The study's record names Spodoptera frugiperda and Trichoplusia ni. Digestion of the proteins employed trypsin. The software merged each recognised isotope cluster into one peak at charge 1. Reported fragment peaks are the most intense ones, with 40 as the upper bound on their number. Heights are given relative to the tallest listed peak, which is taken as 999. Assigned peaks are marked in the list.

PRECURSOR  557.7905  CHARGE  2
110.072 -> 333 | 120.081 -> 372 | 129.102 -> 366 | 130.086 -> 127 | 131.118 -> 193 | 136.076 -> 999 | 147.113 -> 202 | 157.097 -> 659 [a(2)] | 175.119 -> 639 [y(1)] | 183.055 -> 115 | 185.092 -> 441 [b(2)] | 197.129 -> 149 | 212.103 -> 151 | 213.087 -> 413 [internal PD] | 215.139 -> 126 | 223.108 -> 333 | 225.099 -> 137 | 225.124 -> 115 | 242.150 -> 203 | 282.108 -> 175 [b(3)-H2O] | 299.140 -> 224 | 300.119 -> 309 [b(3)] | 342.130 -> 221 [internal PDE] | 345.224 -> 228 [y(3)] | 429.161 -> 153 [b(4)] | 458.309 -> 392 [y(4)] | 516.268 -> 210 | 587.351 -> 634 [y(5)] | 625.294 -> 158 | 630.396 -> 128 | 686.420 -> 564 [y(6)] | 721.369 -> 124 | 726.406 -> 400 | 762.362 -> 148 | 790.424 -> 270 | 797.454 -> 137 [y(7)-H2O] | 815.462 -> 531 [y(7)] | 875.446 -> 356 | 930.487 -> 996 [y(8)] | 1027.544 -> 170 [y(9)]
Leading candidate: SPDEVELGIR
P(correct): 99%
Elemental formula: C47H79N13O18 | Precursor error: -0.1 ppm | Cleavages seen: 8 of 9 | Order not shown by the fragments: G8-I9